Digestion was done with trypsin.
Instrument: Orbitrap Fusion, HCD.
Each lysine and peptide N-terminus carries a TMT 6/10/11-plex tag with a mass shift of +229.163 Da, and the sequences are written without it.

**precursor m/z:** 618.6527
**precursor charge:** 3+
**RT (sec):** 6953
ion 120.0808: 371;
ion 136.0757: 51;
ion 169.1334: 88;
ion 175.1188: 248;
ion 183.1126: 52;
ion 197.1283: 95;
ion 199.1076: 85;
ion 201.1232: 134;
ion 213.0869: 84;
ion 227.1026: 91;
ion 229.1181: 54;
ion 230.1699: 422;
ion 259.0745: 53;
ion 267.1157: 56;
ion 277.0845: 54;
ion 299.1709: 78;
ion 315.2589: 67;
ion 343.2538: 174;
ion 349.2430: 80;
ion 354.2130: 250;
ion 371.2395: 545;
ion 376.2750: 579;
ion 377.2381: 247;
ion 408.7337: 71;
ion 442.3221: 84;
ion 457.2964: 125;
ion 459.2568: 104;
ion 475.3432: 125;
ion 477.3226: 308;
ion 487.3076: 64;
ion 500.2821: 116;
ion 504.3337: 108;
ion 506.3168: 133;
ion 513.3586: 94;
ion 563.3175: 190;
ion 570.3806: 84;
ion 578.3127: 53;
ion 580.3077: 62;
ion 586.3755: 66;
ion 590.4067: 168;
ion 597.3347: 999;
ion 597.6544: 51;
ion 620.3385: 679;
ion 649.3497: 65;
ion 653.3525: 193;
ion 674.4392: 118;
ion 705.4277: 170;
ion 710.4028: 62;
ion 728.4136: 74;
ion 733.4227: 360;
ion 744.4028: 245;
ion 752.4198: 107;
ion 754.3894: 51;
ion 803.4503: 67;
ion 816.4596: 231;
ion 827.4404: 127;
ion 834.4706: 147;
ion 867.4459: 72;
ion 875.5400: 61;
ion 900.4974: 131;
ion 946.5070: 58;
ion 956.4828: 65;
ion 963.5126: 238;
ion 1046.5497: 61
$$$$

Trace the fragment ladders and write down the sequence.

Precursor (3+) at m/z 618.6527: neutral mass 1852.936 Da.

The y series goes from the C-terminus, and its starting value is water plus a proton (19.018):
y1 175.1188: +156.1010 = R
y3 371.2395: +196.1207 = possibly P + V (order not shown)
y4 500.2821: +129.0426 = E
y5 597.3347: +97.0526 = P
y6 744.4028: +147.0681 = F
From the final y ion to the full peptide (MH+): 1109.54 = an unresolved gap

b ions in order from the N-terminus, measured from a proton (1.007):
b1 377.2381: +376.2308 = F with the terminal +229.16
b2 563.3175: +186.0794 = W
b3 620.3385: +57.0210 = G
b4 733.4227: +113.0842 = L/I
b5 834.4706: +101.0479 = T
b6 963.5126: +129.0420 = E

From b 963.5126, y 744.4028 and the neutral mass: 147.04 = M(+15.99)

What the steps support is FWGLTEM[Oxidation]FPE{196.1207}R; they leave the rest open. Leu and Ile weigh the same, so both are written L.

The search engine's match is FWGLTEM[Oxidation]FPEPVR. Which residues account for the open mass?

- PV: calculated 196.121, observed 196.1207
The whole peptide comes to 1852.938 Da, against 1852.936 measured.

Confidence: high
Fragment assignments: [(175.1188, "y1"), (371.2395, "y3"), (500.2821, "y4"), (597.3347, "y5"), (299.1709, "y5²⁺"), (744.4028, "y6"), (377.2381, "b1"), (563.3175, "b2"), (620.3385, "b3"), (733.4227, "b4"), (834.4706, "b5"), (963.5126, "b6"), (354.2130, "y3-NH3"), (580.3077, "y5-NH3"), (827.4404, "y7-CH4SO"), (956.4828, "y8-CH4SO"), (816.4596, "b5-H2O"), (1046.5497, "b7-CH4SO"), (349.2430, "a1"), (705.4277, "a4"), (169.1334, "int PV-CO"), (197.1283, "int PV"), (199.1076, "int PE-CO"), (227.1026, "int PE"), (259.0745, "int EM[Oxidation]-H2O"), (277.0845, "int EM[Oxidation]"), (120.0808, "imm F"), (230.1699, "cleaved tag")]